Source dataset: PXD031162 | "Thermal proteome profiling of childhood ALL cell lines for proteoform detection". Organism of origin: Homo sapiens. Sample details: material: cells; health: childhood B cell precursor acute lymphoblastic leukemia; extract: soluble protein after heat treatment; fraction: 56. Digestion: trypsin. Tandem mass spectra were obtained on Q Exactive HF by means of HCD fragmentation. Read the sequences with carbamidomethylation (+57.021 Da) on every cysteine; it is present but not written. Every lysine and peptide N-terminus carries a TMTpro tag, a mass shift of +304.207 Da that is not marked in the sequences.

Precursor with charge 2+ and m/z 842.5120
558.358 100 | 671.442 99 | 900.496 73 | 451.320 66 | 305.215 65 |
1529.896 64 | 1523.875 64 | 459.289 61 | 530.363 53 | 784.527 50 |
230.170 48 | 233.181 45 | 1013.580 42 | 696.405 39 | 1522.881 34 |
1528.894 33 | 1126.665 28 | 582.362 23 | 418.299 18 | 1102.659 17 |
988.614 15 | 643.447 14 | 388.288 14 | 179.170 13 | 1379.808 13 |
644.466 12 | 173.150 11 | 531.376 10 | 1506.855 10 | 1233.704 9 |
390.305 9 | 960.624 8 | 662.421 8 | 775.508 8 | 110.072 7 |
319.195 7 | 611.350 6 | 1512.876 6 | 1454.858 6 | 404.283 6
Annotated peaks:
305.215  tag ion
451.320  y_1
459.289  b_2
530.363  a_3
558.358  b_3
582.362  y_2
643.447  a_4
671.442  b_4
696.405  y_3
784.527  b_5
900.496  y_5
960.624  a_7
988.614  b_7
1013.580  y_6
1102.659  b_8
1126.665  y_7
1233.704  b_9
Call: PGVLLGFNMK
Estimated probability: 0.99
Modifications: only the fixed ones
Formula: C66[13C]14H132N14[15N]4O18S
Monoisotopic mass: 1683.0039 Da
Error: +3.3 ppm
Share of listed intensity explained: 63%
Protein match: Activity-dependent neuroprotector homeobox protein (ADNP, Q9H2P0)
Residues: 820-829
Protein's organism: Homo sapiens
Residues whose order the peaks leave open: P1-G2, G6-F7